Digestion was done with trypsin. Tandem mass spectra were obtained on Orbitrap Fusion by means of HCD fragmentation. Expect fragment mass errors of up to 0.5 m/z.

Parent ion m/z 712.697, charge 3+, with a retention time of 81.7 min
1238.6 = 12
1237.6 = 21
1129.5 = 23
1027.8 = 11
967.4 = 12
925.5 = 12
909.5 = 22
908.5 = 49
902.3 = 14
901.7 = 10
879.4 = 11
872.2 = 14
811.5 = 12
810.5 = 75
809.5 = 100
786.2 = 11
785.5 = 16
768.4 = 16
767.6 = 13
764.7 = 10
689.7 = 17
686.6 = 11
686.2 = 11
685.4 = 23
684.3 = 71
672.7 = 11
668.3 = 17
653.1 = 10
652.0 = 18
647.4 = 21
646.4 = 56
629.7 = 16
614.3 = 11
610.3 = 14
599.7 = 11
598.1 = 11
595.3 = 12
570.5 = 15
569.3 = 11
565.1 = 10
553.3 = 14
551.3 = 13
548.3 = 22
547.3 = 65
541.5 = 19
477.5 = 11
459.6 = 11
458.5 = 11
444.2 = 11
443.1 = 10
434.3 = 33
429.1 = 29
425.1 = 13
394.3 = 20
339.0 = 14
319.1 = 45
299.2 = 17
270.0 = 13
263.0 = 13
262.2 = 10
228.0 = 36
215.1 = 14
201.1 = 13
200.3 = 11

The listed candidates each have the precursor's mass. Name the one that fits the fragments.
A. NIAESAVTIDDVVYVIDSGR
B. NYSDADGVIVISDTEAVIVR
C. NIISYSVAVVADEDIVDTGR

Option A. Count the b and y ions that match: 13 for A, 4 for B and 3 for C.

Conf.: confident
Matched peaks: y3 +SGR = 319.1, y4 +D = 434.3, y5 +I = 547.3, y6 +V = 646.4, y7 +Y = 809.5, y8 +V = 908.5, y11 +DDV = 1237.6, b2 +NI = 228.0, b3 +A = 299.2, b11 = 1129.5, b6-NH3 = 569.3, y5+i = 548.3, y6+i = 647.4, y11+i = 1238.6